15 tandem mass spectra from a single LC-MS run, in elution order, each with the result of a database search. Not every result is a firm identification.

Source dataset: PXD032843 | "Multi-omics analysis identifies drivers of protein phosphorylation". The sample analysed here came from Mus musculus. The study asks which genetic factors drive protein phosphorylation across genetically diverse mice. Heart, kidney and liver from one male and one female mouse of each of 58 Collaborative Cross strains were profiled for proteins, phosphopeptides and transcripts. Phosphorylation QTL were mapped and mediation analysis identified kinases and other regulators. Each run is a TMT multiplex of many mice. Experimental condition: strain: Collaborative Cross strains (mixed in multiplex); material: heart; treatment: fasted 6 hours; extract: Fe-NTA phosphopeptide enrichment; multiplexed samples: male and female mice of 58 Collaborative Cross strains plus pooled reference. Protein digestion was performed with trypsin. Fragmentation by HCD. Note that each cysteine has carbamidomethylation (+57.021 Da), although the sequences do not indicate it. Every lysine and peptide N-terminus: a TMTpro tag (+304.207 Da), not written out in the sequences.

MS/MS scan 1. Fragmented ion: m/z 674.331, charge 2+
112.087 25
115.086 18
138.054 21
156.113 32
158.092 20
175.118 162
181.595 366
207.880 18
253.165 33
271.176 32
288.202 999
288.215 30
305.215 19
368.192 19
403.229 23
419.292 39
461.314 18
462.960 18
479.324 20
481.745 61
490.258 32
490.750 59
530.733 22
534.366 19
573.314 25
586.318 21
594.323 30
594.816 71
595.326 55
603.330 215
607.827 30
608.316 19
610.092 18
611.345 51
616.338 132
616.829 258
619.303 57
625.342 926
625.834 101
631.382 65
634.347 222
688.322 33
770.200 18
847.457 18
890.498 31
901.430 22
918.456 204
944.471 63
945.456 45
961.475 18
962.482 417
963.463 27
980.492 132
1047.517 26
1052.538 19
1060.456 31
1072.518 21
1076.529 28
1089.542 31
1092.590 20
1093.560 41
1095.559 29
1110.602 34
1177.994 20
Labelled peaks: immonium R-NH3 = 112.087 | y1-NH3+ = 158.092 | y1+ = 175.118 | y2-NH3+ = 271.176 | y2+ = 288.202 | intact tag = 305.215 | y3+ = 403.229 | b1+ = 461.314 | b6-H3PO4++ = 481.745 | b6++ = 530.733 | a2+ = 534.366 | y5+ = 619.303 | precursor-H3PO4++ = 625.342 | b3-H3PO4+ = 631.382 | y6-H3PO4+ = 688.322 | b5-H3PO4+ = 847.457 | b6-H3PO4+ = 962.482 | b6+ = 1060.456
Hits:
  RTS(+79.97)SEDLR (90%)
  RT(+79.97)SSEDLR (10%)
Same sequence; the site is what is uncertain.
Bond coverage: 5 of 7
Protein: SLAIN motif-containing protein 2 (Slain2, Q8CI08)
Protein positions: 85-92

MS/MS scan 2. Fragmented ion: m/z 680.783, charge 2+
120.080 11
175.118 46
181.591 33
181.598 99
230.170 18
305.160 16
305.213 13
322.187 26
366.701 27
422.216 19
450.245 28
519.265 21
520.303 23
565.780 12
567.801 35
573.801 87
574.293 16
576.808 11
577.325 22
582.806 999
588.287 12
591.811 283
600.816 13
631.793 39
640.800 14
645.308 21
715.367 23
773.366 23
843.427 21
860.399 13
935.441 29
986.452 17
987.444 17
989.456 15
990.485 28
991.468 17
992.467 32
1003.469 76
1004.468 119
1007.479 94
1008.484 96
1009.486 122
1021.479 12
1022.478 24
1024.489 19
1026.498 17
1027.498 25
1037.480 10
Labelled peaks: immonium F = 120.080 | y1+ = 175.118 | y2-NH3+ = 305.160 | intact tag = 305.213 | y2+ = 322.187 | y3+ = 450.245 | y4-H3PO4+ = 519.265 | b2+ = 520.303 | b3+ = 577.325 | precursor-H3PO4++ = 631.793
Hits:
  SQGS(+79.97)S(+79.97)QFR (90%)
Bond coverage: 5 of 7
Protein: Serine/threonine-protein phosphatase 2A 56 kDa regulatory subunit alpha isoform (Ppp2r5a, Q6PD03)
Protein positions: 38-45

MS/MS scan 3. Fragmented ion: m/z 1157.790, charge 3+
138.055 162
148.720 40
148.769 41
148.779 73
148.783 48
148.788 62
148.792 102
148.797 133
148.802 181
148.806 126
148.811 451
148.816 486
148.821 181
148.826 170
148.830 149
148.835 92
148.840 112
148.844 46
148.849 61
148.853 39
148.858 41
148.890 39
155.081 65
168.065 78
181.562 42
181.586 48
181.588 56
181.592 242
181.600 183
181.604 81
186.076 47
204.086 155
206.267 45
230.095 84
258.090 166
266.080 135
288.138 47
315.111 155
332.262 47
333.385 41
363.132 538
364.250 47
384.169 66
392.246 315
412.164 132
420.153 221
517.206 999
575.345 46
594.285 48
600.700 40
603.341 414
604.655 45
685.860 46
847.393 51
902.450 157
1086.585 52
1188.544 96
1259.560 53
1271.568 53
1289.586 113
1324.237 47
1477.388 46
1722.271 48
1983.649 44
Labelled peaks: y2+ = 266.080 | int. GPC = 315.111 | y3+ = 363.132 | a1+ = 364.250 | b1+ = 392.246 | int. PGPC = 412.164 | y4+ = 420.153 | y5+ = 517.206 | a3+ = 575.345 | b3+ = 603.341 | b6+ = 902.450 | b10+ = 1188.544 | b11-H2O+ = 1271.568 | b11+ = 1289.586
Hits:
  SPNPSDGGGDTPLAQS(+79.97)DEEDGDDGGAEPGPCS (80%)
  SPNPSDGGGDT(+79.97)PLAQSDEEDGDDGGAEPGPCS (10%)
Same sequence; the site is what is uncertain.
Protein: Dysbindin domain-containing protein 2 (Dbndd2, Q9CRD4)
Protein positions: 127-158

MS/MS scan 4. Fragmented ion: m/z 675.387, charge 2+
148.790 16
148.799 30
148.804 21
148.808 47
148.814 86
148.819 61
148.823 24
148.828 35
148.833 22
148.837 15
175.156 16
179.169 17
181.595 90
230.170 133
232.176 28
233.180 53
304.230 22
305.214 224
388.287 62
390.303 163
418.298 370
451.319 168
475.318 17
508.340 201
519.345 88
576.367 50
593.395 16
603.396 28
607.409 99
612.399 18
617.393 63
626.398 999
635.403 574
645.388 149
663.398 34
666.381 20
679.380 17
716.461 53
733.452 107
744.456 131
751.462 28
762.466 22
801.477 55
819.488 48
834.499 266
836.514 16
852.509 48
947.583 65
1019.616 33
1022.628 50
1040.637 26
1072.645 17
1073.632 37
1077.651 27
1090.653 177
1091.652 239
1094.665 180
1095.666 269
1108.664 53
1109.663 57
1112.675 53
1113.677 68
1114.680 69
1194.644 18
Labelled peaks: intact tag = 305.214 | a1+ = 390.303 | b1+ = 418.298 | y1+ = 451.319 | y2+ = 508.340 | b2+ = 519.345 | b3+ = 576.367 | y3+ = 607.409 | precursor-H3PO4++ = 626.398 | b4-H3PO4+ = 645.388 | precursor-H2O++ = 666.381 | y5-H3PO4+ = 733.452 | b5-H3PO4+ = 744.456 | b6-H3PO4+ = 801.477 | y6-H3PO4+ = 834.499
Hits:
  ITGS(+79.97)VGK (99%)
Bond coverage: 6 of 6
Protein: Intermembrane lipid transfer protein VPS13C (Vps13c, Q8BX70)
Protein positions: 3476-3482

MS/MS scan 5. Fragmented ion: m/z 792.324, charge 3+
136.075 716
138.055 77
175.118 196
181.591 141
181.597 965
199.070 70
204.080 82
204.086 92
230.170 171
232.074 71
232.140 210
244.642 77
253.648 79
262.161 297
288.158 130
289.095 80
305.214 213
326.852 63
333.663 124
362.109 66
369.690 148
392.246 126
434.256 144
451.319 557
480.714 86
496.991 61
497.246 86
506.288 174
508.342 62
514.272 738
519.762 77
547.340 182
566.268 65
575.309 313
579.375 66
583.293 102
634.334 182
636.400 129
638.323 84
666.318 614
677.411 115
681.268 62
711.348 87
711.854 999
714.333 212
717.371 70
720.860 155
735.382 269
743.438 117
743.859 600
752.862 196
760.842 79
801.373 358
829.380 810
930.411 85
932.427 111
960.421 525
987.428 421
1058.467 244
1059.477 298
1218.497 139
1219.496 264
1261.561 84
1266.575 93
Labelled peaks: immonium Y = 136.075 | y1+ = 175.118 | int. CA-CO = 204.080 | int. CA = 232.074 | y2+ = 232.140 | int. CAG = 289.095 | intact tag = 305.214 | b1+ = 392.246 | y5-NH3+ = 497.246 | b2+ = 506.288 | y5+ = 514.272 | y6-H3PO4+ = 583.293 | a3+ = 638.323 | b3+ = 666.318 | y6+ = 681.268 | y7-H3PO4+ = 714.333 | b4+ = 829.380 | y9-H3PO4+ = 930.411 | a5+ = 932.427 | b5+ = 960.421 | y10-H3PO4+ = 987.428 | y11-H3PO4+ = 1058.467 | y11-H3PO4+ M+1 = 1059.477 | y12-H3PO4+ = 1218.497
Hits:
  SNCYMVCAGESMS(+79.97)PGQGR (99%)
Bond coverage: 9 of 17
Protein: Ryanodine receptor 2 (Ryr2, E9Q401)
Protein positions: 1483-1500

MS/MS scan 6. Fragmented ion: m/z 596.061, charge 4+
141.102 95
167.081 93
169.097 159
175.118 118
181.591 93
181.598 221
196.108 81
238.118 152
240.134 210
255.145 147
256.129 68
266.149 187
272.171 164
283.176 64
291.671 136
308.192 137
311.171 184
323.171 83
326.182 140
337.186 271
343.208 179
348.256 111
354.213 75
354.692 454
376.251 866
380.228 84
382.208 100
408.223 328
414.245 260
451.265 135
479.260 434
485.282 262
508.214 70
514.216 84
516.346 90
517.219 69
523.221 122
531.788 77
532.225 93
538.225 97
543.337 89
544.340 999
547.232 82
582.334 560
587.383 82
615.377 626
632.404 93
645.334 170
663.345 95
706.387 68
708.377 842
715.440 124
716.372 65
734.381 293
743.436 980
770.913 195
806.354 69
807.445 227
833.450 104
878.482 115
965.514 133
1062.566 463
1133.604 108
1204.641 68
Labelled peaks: int. PA-CO = 141.102 | int. PA = 169.097 | y1+ = 175.118 | int. APS-H2O = 238.118 | int. PAA = 240.134 | y2-NH3+ = 255.145 | int. APS = 256.129 | int. PPA = 266.149 | y2+ = 272.171 | y6++ = 291.671 | int. PAAA = 311.171 | int. QPP = 323.171 | y3-NH3+ = 326.182 | int. PPAA = 337.186 | y3+ = 343.208 | a1+ = 348.256 | y8-H3PO4++ = 354.692 | b1+ = 376.251 | int. PAAAA = 382.208 | int. PPAAA = 408.223 | y4+ = 414.245 | int. PPAAAA = 479.260 | y5+ = 485.282 | a3+ = 516.346 | y12-H3PO4++ = 531.788 | b3+ = 544.340 | y6+ = 582.334 | a4+ = 587.383 | b4+ = 615.377 | y8-H3PO4+ = 708.377 | a5+ = 715.440 | b5+ = 743.436 | y18-H3PO4++ = 770.913 | y8+ = 806.354 | y9-H3PO4+ = 807.445 | y10-H3PO4+ = 878.482 | y11-H3PO4+ = 965.514 | y12-H3PO4+ = 1062.566 | y13-H3PO4+ = 1133.604
Hits:
  APAAQPPAAAAPSAVGS(+79.97)PAAAPR (99%)
Bond coverage: 11 of 22

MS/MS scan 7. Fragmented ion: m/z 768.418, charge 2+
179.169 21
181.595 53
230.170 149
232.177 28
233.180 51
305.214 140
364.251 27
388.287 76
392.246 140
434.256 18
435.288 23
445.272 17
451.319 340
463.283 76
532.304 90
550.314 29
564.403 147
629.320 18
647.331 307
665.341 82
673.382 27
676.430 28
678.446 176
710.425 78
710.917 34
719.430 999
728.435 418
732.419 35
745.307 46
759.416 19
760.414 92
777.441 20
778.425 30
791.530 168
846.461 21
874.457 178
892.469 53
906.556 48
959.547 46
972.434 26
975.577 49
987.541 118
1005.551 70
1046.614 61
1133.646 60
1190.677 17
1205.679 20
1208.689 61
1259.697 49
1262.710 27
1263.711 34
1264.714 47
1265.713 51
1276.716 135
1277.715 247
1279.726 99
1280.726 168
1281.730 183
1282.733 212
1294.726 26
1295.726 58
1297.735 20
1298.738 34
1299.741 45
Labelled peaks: intact tag = 305.214 | a1+ = 364.251 | b1+ = 392.246 | a2+ = 435.288 | b2-H2O+ = 445.272 | y1+ = 451.319 | b2+ = 463.283 | b3-H3PO4+ = 532.304 | y2+ = 564.403 | b4-H3PO4+ = 647.331 | y3+ = 678.446 | precursor-H3PO4++ = 719.430 | b4+ = 745.307 | precursor-H2O++ = 759.416 | b5-H3PO4+ = 760.414 | y4+ = 791.530 | b6-H3PO4+ = 874.457 | y5+ = 906.556 | b6+ = 972.434 | y6-H3PO4+ = 975.577 | b7-H3PO4+ = 987.541 | y7-H3PO4+ = 1046.614
Hits:
  SAS(+79.97)DINLK (99%)
Bond coverage: 7 of 7
Protein: SH3 and multiple ankyrin repeat domains protein 3 (Shank3, Q4ACU6)
Protein positions: 373-380

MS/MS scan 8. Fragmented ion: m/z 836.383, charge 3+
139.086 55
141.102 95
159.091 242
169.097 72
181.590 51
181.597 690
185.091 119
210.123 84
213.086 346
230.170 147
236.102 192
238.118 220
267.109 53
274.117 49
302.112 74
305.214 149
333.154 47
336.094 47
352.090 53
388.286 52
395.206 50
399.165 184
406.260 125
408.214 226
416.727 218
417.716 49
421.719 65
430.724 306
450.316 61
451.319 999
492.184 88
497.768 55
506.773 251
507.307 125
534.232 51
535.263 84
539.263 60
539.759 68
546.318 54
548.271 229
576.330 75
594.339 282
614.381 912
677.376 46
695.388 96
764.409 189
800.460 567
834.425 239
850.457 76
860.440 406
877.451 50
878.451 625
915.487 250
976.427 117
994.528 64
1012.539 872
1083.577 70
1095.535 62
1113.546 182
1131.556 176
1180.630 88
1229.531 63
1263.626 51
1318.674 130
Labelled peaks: int. PA-CO = 141.102 | immonium W = 159.091 | int. PA = 169.097 | int. PS = 185.091 | int. PD = 213.086 | int. DW-CO = 274.117 | int. DW = 302.112 | intact tag = 305.214 | int. S(+79.97)PA = 336.094 | int. PSS(+79.97) = 352.090 | int. PDW = 399.165 | b1+ = 406.260 | y1+ = 451.319 | y5-H2O++ = 497.768 | y5++ = 506.773 | b2+ = 507.307 | b3-H2O+ = 576.330 | b3+ = 594.339 | y2+ = 614.381 | b4-H2O+ = 677.376 | b4+ = 695.388 | b5-H3PO4+ = 764.409 | y3+ = 800.460 | b6-H3PO4+ = 878.451 | y4+ = 915.487 | b6+ = 976.427 | y5-H2O+ = 994.528 | y5+ = 1012.539 | y6+ = 1083.577 | y7+ = 1180.630 | b9-H3PO4+ = 1229.531
Hits:
  TTSTS(+79.97)NPSS(+79.97)PAPDWYK (70%)
  TTSTS(+79.97)NPS(+79.97)SPAPDWYK (25%)
Same sequence; the site is what is uncertain.
Protein: Transcriptional regulator ATRX (Atrx, Q61687)
Protein positions: 1971-1986

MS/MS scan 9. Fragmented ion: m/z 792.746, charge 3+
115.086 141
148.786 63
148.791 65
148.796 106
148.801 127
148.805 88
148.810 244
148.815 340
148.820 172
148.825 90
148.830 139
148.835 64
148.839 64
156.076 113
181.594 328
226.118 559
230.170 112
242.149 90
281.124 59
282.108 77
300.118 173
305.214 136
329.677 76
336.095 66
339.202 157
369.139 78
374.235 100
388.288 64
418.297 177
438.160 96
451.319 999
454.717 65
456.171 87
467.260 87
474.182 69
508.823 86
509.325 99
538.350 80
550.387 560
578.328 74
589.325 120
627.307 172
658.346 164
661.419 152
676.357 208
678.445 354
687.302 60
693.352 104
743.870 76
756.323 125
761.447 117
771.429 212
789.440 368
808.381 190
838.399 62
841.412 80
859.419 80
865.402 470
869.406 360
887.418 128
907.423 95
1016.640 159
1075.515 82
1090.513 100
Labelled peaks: int. PSD-H2O = 282.108 | int. PSD = 300.118 | intact tag = 305.214 | int. PQL = 339.202 | y1+ = 451.319 | int. PQLQ = 467.260 | int. PSDSS = 474.182 | y6++ = 508.823 | y6++ M+1 = 509.325 | y2+ = 550.387 | b3-H3PO4+ = 589.325 | y3-NH3+ = 661.419 | b4-H3PO4+ = 676.357 | y3+ = 678.445 | b3+ = 687.302 | b4-H2O+ = 756.323 | b5-H3PO4+ = 789.440 | a5+ = 859.419 | b5-H2O+ = 869.406 | b5+ = 887.418 | y6+ = 1016.640
Hits:
  S(+79.97)SQSLPSDSSPQLQVK (45%)
  SS(+79.97)QSLPSDSSPQLQVK (45%)
Same sequence; the site is what is uncertain.
Protein: Synaptojanin-1 (Synj1, D3Z656)
Protein positions: 1330-1345

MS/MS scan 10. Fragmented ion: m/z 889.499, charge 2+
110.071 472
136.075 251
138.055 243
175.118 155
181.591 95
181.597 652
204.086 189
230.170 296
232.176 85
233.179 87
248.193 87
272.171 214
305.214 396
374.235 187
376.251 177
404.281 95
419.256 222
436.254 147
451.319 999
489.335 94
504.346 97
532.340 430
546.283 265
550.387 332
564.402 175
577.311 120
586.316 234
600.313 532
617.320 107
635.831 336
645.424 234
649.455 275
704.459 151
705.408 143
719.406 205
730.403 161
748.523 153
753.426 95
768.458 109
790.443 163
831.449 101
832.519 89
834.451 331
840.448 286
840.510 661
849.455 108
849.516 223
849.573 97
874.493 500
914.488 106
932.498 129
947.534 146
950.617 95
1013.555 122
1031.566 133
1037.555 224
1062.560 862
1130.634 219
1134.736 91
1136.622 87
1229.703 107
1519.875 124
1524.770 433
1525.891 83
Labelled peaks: intact tag = 305.214 | y1+ = 451.319 | b3-H3PO4+ = 546.283 | y2+ = 550.387 | b4-H3PO4+ = 617.320 | y3+ = 649.455 | b5-H3PO4+ = 730.403 | y4+ = 748.523 | b6-H3PO4+ = 831.449 | precursor-H3PO4++ = 840.510 | y5+ = 849.573 | b7-H3PO4+ = 932.498 | y6+ = 950.617 | b8-H3PO4+ = 1031.566 | b9-H3PO4+ = 1130.634 | y8+ = 1134.736 | b10-H3PO4+ = 1229.703
Hits:
  S(+79.97)GDALTTVVVK (99%)
Bond coverage: 7 of 10
Protein: Smad nuclear-interacting protein 1 (Snip1, Q8BIZ6)
Protein positions: 18-28

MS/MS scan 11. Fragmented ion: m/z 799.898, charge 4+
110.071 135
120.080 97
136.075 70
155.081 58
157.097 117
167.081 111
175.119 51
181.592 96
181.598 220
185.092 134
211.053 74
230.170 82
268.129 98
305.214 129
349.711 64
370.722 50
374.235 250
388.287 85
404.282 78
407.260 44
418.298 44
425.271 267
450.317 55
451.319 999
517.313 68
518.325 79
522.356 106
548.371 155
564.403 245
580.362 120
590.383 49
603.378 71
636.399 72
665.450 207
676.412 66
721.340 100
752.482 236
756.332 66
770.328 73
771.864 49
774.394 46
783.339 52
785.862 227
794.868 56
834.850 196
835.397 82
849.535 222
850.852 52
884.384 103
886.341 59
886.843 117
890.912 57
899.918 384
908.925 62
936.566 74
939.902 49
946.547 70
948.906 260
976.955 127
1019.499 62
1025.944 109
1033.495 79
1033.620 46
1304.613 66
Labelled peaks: immonium H = 110.071 | int. PG = 155.081 | int. PS-CO = 157.097 | int. PS-H2O = 167.081 | int. PS = 185.092 | intact tag = 305.214 | y5++ = 425.271 | y1+ = 451.319 | y7++ = 517.313 | y2+ = 564.403 | y3+ = 665.450 | b12-H3PO4++ = 721.340 | y4+ = 752.482 | b13-H3PO4++ = 785.862 | b13++ = 834.850 | b14-H3PO4++ = 835.397 | y5+ = 849.535 | b14++ = 884.384 | b15-H3PO4++ = 899.918 | y6+ = 936.566 | b15-H2O++ = 939.902 | b15++ = 948.906 | b17-H3PO4++ = 976.955 | b17++ = 1025.944 | b18-H3PO4++ = 1033.495 | y7+ = 1033.620 | b11-H3PO4+ = 1304.613
Hits:
  S(+79.97)PGSGSQSSGWHEVEPGLPSPSTLK (90%)
Bond coverage: 11 of 24
Protein: Nuclear factor 1 A-type (Nfia, Q02780)
Protein positions: 323-347

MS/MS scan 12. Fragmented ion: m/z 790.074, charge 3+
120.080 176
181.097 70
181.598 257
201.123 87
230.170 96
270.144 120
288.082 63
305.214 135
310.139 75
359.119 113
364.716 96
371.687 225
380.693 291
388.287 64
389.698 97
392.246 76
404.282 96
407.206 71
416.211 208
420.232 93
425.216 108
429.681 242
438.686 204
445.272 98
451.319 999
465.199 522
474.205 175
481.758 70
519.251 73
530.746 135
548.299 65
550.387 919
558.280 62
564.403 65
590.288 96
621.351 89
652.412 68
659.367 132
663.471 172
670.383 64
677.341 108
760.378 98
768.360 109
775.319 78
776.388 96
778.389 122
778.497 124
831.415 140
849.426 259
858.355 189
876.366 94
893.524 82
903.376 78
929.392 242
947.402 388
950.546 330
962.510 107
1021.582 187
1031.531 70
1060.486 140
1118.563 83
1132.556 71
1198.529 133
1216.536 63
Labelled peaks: int. LS = 201.123 | int. GDD = 288.082 | intact tag = 305.214 | int. AGDD = 359.119 | b1+ = 392.246 | y1+ = 451.319 | b3-H3PO4+ = 548.299 | y2+ = 550.387 | y3+ = 663.471 | b4-H3PO4+ = 677.341 | b4+ = 775.319 | b5-H3PO4+ = 778.389 | y4+ = 778.497 | b6-H3PO4+ = 849.426 | b5-H2O+ = 858.355 | b5+ = 876.366 | y5+ = 893.524 | b6-H2O+ = 929.392 | b6+ = 947.402 | y6+ = 950.546 | b7-H3PO4+ = 962.510 | y7+ = 1021.582 | b7+ = 1060.486 | b9-H2O+ = 1216.536
Hits:
  SS(+79.97)SETALSSLAGDDIVK (55%)
  SSS(+79.97)ETALSSLAGDDIVK (45%)
Same sequence; the site is what is uncertain.
Protein: Cerebellar degeneration-related protein 2 (Cdr2, P97817)
Protein positions: 308-324

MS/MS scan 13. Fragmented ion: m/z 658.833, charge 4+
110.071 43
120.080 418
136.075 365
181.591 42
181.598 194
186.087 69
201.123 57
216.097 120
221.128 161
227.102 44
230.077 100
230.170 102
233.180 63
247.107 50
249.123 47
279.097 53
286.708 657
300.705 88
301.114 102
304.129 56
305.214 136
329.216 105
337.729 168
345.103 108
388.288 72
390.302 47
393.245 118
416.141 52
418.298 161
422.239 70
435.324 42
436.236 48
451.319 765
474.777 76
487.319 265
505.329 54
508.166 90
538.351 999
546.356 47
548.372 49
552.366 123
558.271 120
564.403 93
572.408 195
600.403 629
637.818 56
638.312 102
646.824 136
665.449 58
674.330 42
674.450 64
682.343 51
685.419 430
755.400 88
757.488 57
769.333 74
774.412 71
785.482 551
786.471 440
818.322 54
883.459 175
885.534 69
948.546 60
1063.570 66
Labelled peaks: immonium F = 120.080 | immonium Y = 136.075 | int. GQ = 186.087 | int. VT = 201.123 | int. SQ = 216.097 | int. TF-CO = 221.128 | int. DN = 230.077 | int. TF = 249.123 | int. YD = 279.097 | int. NDA = 301.114 | intact tag = 305.214 | int. DND = 345.103 | a1+ = 390.302 | int. DNDA = 416.141 | b1+ = 418.298 | y1+ = 451.319 | b2-H3PO4+ = 487.319 | int. YDND = 508.166 | y2+ = 538.351 | b3-H3PO4+ = 600.403 | y3+ = 685.419 | b4+ = 755.400 | b5-H3PO4+ = 785.482 | y4+ = 786.471 | b5+ = 883.459 | y5+ = 885.534 | b6-H3PO4+ = 948.546 | b7-H3PO4+ = 1063.570
Hits:
  LS(+79.97)IGQYDNDAASQVTFSK (99%)
Bond coverage: 8 of 17
Protein: Tensin-3 (Tns3, Q5SSZ5)
Protein positions: 768-785

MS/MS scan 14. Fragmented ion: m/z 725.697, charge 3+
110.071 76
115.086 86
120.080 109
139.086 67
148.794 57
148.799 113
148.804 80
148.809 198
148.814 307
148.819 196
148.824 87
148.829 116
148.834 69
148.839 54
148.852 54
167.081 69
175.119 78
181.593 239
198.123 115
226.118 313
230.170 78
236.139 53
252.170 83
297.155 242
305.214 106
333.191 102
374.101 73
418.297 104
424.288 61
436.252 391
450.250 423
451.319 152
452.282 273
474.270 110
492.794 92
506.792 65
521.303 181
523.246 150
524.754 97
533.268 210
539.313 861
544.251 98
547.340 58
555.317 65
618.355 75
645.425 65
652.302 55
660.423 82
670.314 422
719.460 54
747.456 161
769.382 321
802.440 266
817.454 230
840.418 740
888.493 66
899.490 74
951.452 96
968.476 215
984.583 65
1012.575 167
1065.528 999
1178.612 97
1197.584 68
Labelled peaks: immonium F = 120.080 | y1+ = 175.119 | int. PQ-CO = 198.123 | int. PQ = 226.118 | int. PQA = 297.155 | intact tag = 305.214 | a1+ = 424.288 | int. PLPQ = 436.252 | b1+ = 452.282 | b2-H2O+ = 521.303 | y5+ = 523.246 | y10-NH3++ = 524.754 | y10++ = 533.268 | b2+ = 539.313 | b3-H2O+ = 618.355 | y6-H2O+ = 652.302 | y6+ = 670.314 | y7+ = 769.382 | b5-H3PO4+ = 802.440 | y8+ = 840.418 | b6-H3PO4+ = 899.490 | y9-NH3+ = 951.452 | y9+ = 968.476 | b7-H3PO4+ = 1012.575 | y10+ = 1065.528 | y11+ = 1178.612
Hits:
  FSPPS(+79.97)PLPQAVFSSSSR (98%)
Bond coverage: 10 of 16

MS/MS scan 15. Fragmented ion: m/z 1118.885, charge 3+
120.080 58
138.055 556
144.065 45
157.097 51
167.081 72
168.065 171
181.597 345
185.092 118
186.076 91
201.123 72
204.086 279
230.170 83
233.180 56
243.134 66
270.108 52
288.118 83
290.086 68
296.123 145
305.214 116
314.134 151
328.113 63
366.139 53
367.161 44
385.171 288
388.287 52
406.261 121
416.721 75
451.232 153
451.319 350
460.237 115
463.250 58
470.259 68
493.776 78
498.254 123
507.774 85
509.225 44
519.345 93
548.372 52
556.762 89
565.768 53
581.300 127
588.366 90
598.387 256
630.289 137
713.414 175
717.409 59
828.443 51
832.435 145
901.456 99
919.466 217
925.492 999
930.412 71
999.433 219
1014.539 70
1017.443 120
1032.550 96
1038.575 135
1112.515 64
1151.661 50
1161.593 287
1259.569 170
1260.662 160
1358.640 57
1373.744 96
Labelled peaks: immonium F = 120.080 | int. PS-CO = 157.097 | int. PS-H2O = 167.081 | int. PS = 185.092 | int. SI = 201.123 | int. IE = 243.134 | int. SEA-H2O = 270.108 | int. SEA = 288.118 | int. PSE-H2O = 296.123 | intact tag = 305.214 | int. PSE = 314.134 | int. PDD = 328.113 | int. PSEA = 385.171 | b1+ = 406.261 | y1+ = 451.319 | y5++ = 463.250 | int. PSEAL = 498.254 | b2+ = 519.345 | b3-H3PO4+ = 588.366 | y2+ = 598.387 | y3+ = 713.414 | b4-H3PO4+ = 717.409 | y4+ = 828.443 | b5-H3PO4+ = 832.435 | b6-H3PO4+ = 919.466 | y5+ = 925.492 | b5+ = 930.412 | b6-H2O+ = 999.433 | b6+ = 1017.443 | b7-H3PO4+ = 1032.550 | y6+ = 1038.575 | b7-H2O+ = 1112.515 | y7+ = 1151.661 | b8-H3PO4+ = 1161.593 | b8+ = 1259.569 | b9-H3PO4+ = 1260.662 | b9+ = 1358.640 | b10-H3PO4+ = 1373.744
Hits:
  TIS(+79.97)EDSIEVLSTCPSEALIPDDFK (99%)
Bond coverage: 13 of 23
Protein: Guanine nucleotide exchange protein SMCR8 (Smcr8, Q3UMB5)
Protein positions: 510-533